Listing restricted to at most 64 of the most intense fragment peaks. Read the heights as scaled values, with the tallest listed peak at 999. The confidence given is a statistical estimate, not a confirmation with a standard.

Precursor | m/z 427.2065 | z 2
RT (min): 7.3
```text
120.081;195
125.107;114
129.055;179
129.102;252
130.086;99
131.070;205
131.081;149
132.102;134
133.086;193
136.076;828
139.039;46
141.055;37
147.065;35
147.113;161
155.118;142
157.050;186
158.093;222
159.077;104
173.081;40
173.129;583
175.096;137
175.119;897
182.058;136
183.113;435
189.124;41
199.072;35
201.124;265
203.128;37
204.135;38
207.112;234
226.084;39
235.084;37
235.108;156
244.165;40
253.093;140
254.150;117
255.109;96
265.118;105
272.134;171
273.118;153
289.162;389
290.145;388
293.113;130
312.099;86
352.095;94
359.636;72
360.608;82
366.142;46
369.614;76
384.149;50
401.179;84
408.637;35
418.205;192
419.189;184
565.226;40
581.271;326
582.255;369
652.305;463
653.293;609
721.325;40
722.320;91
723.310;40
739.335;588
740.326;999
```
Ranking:
#1 LSAYEN(deam)R [0.98]
Modifications: deamidation on N6; Chemical formula: C36H56N10O14; Calculated monoisotopic mass: 852.3977 Da; Mass error: +0.8 ppm; Intensity explained: 59%; Observed mass: 852.398 Da
Assigned peaks:
175.119: y1+
290.145: y2+
419.189: y3+
582.255: y4+
653.293: y5+
740.326: y6+
201.124: b2+
158.093: y1-NH3+
272.134: y2-H2O+
273.118: y2-NH3+
401.179: y3-H2O+
565.226: y4-NH3+
722.320: y6-H2O+
183.113: b2-H2O+
254.150: b3-H2O+
173.129: a2+
244.165: a3+
418.205: prec-H2O++
131.081: internal SA-CO
159.077: internal SA
207.112: internal AY-CO
235.108: internal AY
265.118: internal YE-CO
293.113: internal YE
136.076: Imm-Y

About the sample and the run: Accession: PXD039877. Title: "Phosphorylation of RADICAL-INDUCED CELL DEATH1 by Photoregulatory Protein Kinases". Material from Arabidopsis thaliana was analysed. Sample conditions: material: recombinant GST-RCD1 protein; treatment: in vitro kinase assay with GST-PPK2; extract: TiO2 phosphopeptide enrichment. Enzyme: trypsin. Fragmentation: HCD; instrument: Q Exactive HF.